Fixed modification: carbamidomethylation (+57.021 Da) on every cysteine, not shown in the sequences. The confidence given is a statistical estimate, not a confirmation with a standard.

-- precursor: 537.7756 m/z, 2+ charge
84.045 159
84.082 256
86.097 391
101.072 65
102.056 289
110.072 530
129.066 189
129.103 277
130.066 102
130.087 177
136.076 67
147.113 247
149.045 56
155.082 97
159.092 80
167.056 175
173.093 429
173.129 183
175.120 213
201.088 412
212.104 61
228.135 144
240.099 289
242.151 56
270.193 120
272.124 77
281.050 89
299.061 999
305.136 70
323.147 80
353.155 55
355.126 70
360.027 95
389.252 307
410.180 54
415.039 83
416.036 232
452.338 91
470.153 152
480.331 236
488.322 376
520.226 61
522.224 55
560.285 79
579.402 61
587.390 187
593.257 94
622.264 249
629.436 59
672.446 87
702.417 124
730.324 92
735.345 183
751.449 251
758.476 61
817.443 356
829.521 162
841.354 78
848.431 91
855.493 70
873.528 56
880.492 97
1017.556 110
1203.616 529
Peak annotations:
imm(E-18) 84.05
imm(L/I) 86.10
imm(Q) 101.07
a1 102.06
y1 175.12
b2-18 240.10
y2-18 270.19
b3-18 355.13
y3 389.25
b4-18 470.15
y4 488.32
y5 587.39
y6 702.42
y7 817.44
Possible identities:
1) EQDDVVTIR [99%]
Modified residues: none
Elemental formula: C44H75N13O18
Theoretical neutral mass: 1073.5353 Da
Bonds covered: 6 of 8
Source protein: Transcription elongation factor GreA (greA, A0AB37VQD4)
Neutral mass: 1073.537 Da
Order not fixed by the main ion series: E1-Q2, T7-I8

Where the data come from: Sample species: Enterobacter cloacae. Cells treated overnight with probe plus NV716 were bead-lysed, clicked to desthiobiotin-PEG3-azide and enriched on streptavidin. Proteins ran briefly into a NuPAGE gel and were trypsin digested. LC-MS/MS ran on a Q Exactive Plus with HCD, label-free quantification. Sample details: strain: ATCC 23355; material: cell lysate; extract: streptavidin enrichment of click-labelled proteins. The protease here was trypsin. Data were collected on Q Exactive Plus. Charge deconvolution was applied to those fragments whose charge was readable.